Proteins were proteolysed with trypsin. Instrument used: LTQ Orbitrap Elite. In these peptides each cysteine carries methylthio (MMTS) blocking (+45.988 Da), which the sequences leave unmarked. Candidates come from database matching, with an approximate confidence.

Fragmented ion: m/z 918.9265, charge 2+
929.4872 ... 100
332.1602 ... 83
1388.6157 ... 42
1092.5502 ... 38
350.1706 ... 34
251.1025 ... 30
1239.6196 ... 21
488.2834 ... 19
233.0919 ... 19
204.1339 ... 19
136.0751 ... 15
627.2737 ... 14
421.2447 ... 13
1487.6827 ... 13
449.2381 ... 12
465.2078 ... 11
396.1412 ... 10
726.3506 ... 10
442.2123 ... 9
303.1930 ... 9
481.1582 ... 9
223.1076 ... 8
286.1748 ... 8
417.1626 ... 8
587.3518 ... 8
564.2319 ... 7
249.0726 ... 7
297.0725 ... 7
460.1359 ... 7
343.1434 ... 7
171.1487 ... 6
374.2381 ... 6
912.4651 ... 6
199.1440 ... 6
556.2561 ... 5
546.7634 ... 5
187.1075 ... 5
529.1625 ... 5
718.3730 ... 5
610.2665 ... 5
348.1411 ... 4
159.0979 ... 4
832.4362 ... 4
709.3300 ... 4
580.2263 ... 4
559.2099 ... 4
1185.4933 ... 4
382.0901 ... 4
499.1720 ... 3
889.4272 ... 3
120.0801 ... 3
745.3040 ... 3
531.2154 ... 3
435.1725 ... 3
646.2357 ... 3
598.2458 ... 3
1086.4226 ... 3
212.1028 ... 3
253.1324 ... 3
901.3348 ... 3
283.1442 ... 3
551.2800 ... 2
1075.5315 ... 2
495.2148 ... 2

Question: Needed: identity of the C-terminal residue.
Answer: K = lysine.

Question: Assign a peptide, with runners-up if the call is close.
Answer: YSVVCFYPNMVNAVGK
Estimated confidence: near certain, 99%
Could also be: n/a

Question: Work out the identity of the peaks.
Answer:
mz,ion
120.0801,imm(F)
136.0751,imm(Y)
171.1487,internal VV-28
187.1075,y2-17
199.1440,internal VV
204.1339,y2
212.1028,internal PN
223.1076,a2
233.0919,b2-18
249.0726,internal VC
251.1025,b2
286.1748,y3-17
297.0725,internal CF
332.1602,b3-18
343.1434,internal PNM
348.1411,internal VVC
350.1706,b3
374.2381,y4
396.1412,internal VCF
421.2447,a4
435.1725,internal SVVC
442.2123,internal PNMV
449.2381,b4
460.1359,internal CFY
488.2834,y5
556.2561,internal PNMVN
580.2263,b5-18
587.3518,y6
745.3040,b6
832.4362,y8
912.4651,y9-17
929.4872,y9
1075.5315,y10-17
1092.5502,y10
1239.6196,y11
1388.6157,y12
1487.6827,y13

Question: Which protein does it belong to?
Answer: Venom allergen/ancylostoma secreted protein-like 7 isoform 1 (G4XWX4), residues 181 to 196.

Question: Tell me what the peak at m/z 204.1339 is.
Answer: The peak at m/z 204.1339 is assigned to y2, which represents the last 2 residues (GK), charge 1+.